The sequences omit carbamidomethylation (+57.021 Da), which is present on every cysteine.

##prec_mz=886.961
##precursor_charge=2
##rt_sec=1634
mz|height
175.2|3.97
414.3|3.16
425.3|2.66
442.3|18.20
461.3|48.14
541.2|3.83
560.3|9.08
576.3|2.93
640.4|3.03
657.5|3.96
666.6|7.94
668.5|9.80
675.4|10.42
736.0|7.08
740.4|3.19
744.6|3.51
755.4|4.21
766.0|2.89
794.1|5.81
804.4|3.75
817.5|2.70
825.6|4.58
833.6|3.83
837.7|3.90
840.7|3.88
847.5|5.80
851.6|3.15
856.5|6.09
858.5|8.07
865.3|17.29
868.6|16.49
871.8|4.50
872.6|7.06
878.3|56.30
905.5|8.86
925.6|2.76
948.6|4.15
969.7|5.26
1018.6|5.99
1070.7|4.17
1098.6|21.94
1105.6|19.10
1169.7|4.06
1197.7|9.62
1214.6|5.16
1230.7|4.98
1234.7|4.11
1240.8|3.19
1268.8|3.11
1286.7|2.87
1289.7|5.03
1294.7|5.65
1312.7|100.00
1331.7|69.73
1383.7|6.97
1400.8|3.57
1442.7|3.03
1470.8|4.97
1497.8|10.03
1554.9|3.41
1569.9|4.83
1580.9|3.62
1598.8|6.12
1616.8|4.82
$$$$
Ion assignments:
  175.2 y1 +R
  461.3 y4 +ANT
  576.3 y5 +D
  675.4 y6 +V
  804.4 y7 +E
  905.5 y8 +T
  1018.6 y9 +I
  1105.6 y10 +S
  1234.7 y11 +E
  1331.7 y12 +P
  666.6 y12^2
  744.6 y13^2 +R
  794.1 y14^2 +V
  837.7 y15^2 +S
  442.3 b4
  668.5 b6 +PE
  755.4 b7 +S
  868.6 b8 +I
  969.7 b9 +T
  1098.6 b10 +E
  1197.7 b11 +V
  1312.7 b12 +D
  1383.7 b13 +A
  1497.8 b14 +N
  1598.8 b15 +T
  1470.8 y13-17
  1569.9 y14-17
  425.3 b4-17
  851.6 b8-17
  1294.7 b12-18
  1580.9 b15-18
  414.3 a4
  640.4 a6
  1070.7 a10
  1169.7 a11
  878.3 precursor-18^2
ID: VSVRPESITEVDANTR (prob. 0.99)
Modified residues: none; Chemical formula: C73H125N23O28; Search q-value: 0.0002; Order not shown by the fragments: none

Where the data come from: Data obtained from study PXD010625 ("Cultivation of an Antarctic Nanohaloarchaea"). The sample: run type: fraction series; organism: Candidatus Nanohaloarchaeum antarcticus with Halorubrum lacusprofundi (enrichment co-culture); material: cells (whole cell protein extract); extract: SDS-PAGE gel slice, in-gel trypsin digest; fraction: gel slice below 52 kDa. The protease here was trypsin. What were the spectra measured on? Orbitrap Fusion Lumos. The fragment scans are low resolution (about ±0.5 m/z).